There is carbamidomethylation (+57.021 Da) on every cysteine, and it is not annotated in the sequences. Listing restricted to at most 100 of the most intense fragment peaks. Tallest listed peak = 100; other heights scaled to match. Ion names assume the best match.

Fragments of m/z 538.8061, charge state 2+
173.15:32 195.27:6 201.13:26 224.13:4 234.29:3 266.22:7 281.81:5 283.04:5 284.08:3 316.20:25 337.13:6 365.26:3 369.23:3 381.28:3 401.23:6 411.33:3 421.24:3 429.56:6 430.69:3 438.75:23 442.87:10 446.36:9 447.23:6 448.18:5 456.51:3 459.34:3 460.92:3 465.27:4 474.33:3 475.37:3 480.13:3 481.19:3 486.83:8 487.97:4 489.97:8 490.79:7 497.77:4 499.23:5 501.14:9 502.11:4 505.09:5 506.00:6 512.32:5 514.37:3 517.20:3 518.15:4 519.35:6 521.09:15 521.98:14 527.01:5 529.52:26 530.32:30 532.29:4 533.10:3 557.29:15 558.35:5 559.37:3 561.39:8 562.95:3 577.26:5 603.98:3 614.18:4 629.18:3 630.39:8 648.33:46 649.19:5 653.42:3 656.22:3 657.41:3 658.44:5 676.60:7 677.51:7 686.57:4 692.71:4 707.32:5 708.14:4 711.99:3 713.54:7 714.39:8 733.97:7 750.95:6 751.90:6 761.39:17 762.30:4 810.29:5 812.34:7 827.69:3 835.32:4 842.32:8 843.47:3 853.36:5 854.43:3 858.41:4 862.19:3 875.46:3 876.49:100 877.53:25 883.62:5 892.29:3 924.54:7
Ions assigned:
ion	m/z
y2 +AK[Label:13C(6)]	224.13
y4 +HL	474.33
y5 +S	561.39
y6 +S	648.33
y7 +L	761.39
y8 +D	876.49
y8^2+	438.75
b2 +TV	201.13
b3 +D	316.20
b8	853.36
b9 +A	924.54
y6-H2O	630.39
a2	173.15
a4	401.23
y6 isotope	649.19
y7 isotope	762.30
b8 isotope	854.43
y8 isotope	877.53
Putative peptide: TVDLSSHLAK[Label:13C(6)]
Reliability: 99%
Mods: a heavy SILAC label on K10
Chemical formula: C40[13C]6H79N13O16
Cleavages seen: 7 of 9
From protein: Dolichyl-diphosphooligosaccharide--protein glycosyltransferase subunit 1 (Rpn1, Q91YQ5)
Measured neutral mass: 1075.598 Da
Order not shown by the fragments: T1-V2, H7-L8

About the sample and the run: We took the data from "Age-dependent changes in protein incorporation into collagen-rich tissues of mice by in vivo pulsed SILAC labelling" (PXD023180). organism=Mus musculus. Conditions of this sample: treatment: pulsed SILAC heavy lysine diet. Peptides were produced with trypsin as the protease. Peptides were fragmented with CID. MS2 resolution: low (0.5 m/z tolerance).